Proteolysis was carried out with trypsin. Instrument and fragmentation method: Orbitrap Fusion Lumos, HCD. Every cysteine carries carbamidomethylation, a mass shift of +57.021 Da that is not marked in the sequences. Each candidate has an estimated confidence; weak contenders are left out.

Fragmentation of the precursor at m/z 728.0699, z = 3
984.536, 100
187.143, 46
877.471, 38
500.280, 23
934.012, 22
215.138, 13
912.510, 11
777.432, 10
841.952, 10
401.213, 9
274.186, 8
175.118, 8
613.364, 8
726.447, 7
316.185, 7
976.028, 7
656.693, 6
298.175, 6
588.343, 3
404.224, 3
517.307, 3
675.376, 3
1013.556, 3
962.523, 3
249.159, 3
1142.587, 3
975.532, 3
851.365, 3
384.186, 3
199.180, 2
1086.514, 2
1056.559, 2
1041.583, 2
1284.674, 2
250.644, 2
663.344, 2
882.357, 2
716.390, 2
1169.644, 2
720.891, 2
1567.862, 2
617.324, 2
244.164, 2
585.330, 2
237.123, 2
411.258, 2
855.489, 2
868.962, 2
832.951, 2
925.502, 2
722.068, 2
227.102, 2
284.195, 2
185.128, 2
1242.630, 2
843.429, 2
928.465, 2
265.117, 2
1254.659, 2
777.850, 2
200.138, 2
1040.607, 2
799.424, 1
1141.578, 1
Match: TITIAELRDEKGELLVPER
P(correct): 70%
Other candidates: TITLAELRDEKGELLVPER [25%]
Peak labels (first sequence): 984.536 [y17++]; 187.143 [a2]; 877.471 [y15++]; 500.280 [y4]; 934.012 [y16++]; 215.138 [b2]; 912.510 [y8]; 777.432 [y13++]; 841.952 [y14++]; 401.213 [y3]; 175.118 [y1]; 613.364 [y5]; 726.447 [y6]; 316.185 [b3]; 976.028 [y17-NH3++]; 656.693 [y17+++]; 298.175 [b3-H2O]; 1013.556 [b9]; 975.532 [y17-H2O++]; 384.186 [y3-NH3]; 1284.674 [y11]; 250.644 [y4++]; 1169.644 [y10]; 720.891 [y12++]; 585.330 [y10++]; 411.258 [b4-H2O]; 855.489 [y7]; 868.962 [y15-NH3++]; 925.502 [y16-NH3++]; 722.068 [parent-H2O+++]; 227.102 [internal PE]; 185.128 [internal IA]; 1040.607 [y9]